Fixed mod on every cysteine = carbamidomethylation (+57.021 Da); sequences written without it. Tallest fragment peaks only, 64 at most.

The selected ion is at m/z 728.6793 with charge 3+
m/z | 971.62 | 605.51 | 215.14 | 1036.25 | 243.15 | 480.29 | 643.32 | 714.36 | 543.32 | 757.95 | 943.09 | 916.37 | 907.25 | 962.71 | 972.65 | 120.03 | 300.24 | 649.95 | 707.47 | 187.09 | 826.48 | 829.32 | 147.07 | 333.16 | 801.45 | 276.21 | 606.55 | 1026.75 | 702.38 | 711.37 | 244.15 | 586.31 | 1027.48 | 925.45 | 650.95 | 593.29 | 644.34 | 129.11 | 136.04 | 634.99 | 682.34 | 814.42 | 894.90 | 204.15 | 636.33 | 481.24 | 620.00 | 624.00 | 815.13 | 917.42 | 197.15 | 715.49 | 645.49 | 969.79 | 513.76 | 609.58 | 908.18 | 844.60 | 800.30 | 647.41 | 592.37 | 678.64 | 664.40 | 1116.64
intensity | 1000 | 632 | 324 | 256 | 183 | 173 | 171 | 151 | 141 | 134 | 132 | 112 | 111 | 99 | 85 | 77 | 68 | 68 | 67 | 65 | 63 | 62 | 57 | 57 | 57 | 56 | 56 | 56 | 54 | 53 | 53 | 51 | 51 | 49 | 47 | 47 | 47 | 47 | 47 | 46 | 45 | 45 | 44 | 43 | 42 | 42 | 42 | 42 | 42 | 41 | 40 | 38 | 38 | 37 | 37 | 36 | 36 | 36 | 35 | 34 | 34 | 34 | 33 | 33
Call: IEGPVSRVDDAESDAYFASR (0.99)
Mass error: +1.4 ppm
Explained intensity: 52%
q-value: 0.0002
Protein: Pyridoxine/pyridoxamine 5'-phosphate oxidase (pdxH, A0ABU5LUX1)
Residues: 88-107
Labelled peaks: 971.62 (y18++); 215.14 (a2); 1036.25 (y19++); 243.15 (b2); 480.29 (y4); 643.32 (y5); 714.36 (y6); 943.09 (y17++); 916.37 (y8); 120.03 (Imm-F); 300.24 (b3); 829.32 (y7); 333.16 (y3); 801.45 (y14++); 711.37 (a7); 644.34 (y5 13C); 136.04 (Imm-Y); 634.99 (b12++); 481.24 (y4 13C); 715.49 (y6 13C); 1116.64 (y10)

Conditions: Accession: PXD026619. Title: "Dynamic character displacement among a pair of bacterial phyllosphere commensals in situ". The study covers Rhizobium sp. Leaf68 and Sphingomonas sp. Leaf257. For digestion, trypsin was used. Run on Orbitrap Fusion, fragmented with HCD. Expect fragment mass errors of up to 0.5 m/z.